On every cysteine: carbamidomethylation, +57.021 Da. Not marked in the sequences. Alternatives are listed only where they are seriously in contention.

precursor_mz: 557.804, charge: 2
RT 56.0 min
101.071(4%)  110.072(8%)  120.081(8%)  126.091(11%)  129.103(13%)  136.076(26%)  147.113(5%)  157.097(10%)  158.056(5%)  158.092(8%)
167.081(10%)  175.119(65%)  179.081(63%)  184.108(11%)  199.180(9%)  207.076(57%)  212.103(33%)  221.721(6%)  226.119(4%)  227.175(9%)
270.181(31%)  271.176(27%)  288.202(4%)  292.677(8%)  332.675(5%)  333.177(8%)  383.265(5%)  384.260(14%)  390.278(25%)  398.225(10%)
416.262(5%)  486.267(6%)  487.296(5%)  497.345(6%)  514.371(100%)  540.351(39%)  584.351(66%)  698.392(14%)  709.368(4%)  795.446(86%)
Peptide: [Carbamyl]-YLPNPALQR - 0.98
Chemical formula: C50H79N15O14; Monoisotopic mass: 1113.5931 Da; Bonds covered: 7 of 8; Taxon: Homo sapiens; Residues the ladder does not order: L7-Q8
Interpreted peaks: [(101.071, "immonium Q"), (136.076, "immonium Y"), (158.092, "y1-NH3"), (175.119, "y1"), (179.081, "a1"), (184.108, "int PN-CO"), (207.076, "b1"), (212.103, "int PN"), (292.677, "y5 2+"), (398.225, "y7 2+"), (416.262, "y3"), (487.296, "y4"), (584.351, "y5"), (698.392, "y6"), (795.446, "y7")]

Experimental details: Biological source: Homo sapiens. Experimental condition: material: liver tissue; method: LC-MS/MS, Q Exactive HF. Protein cleavage by trypsin. The fragmentation method was HCD.